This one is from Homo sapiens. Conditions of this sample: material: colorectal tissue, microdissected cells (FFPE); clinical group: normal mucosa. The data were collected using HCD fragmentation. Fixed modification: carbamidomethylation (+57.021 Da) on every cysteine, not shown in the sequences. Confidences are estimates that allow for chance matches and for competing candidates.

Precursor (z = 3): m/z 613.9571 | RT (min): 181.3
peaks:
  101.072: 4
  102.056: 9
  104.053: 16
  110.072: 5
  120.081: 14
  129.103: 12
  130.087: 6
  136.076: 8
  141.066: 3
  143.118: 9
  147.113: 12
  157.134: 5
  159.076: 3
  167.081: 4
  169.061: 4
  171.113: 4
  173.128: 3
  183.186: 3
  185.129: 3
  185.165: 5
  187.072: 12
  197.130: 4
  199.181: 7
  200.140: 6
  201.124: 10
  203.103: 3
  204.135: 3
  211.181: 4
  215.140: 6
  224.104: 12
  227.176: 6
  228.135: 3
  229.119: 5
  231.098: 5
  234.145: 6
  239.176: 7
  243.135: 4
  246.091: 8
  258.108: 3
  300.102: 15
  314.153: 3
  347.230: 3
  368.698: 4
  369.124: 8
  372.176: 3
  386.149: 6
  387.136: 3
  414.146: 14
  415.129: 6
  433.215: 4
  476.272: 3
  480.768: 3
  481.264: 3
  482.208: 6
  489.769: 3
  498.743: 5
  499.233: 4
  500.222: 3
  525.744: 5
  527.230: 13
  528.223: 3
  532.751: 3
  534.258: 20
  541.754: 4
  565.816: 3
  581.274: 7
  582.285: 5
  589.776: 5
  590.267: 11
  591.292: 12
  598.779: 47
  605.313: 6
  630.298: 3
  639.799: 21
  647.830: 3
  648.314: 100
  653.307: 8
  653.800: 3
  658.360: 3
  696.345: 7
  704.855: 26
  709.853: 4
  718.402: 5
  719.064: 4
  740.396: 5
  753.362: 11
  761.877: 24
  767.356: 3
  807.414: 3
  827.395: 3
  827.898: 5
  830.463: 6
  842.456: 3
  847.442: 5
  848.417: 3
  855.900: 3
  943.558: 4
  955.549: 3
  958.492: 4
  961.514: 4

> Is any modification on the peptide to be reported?
No modifications to list.

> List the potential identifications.
EGMNIVEAMERFGSRN (high)

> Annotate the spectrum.
433.215: y4
368.698: y6²⁺
498.743: y8²⁺
534.258: y9²⁺
598.779: y10²⁺
648.314: y11²⁺
704.855: y12²⁺
761.877: y13²⁺
827.395: y14²⁺
855.900: y15²⁺
187.072: b2
848.417: y7-NH3
525.744: y9-NH3²⁺
589.776: y10-H2O²⁺
590.267: y10-NH3²⁺
639.799: y11-NH3²⁺
696.345: y12-NH3²⁺
753.362: y13-NH3²⁺
169.061: b2-H2O
300.102: b3-H2O
414.146: b4-H2O
415.129: b4-NH3
527.230: b5-H2O
767.356: b14-H2O²⁺
102.056: a1
159.076: a2
200.140: int. NI-CO
201.124: int. VE-CO
228.135: int. NI
229.119: int. VE
246.091: int. MN
104.053: immonium M
120.081: immonium F
827.898: y14²⁺+i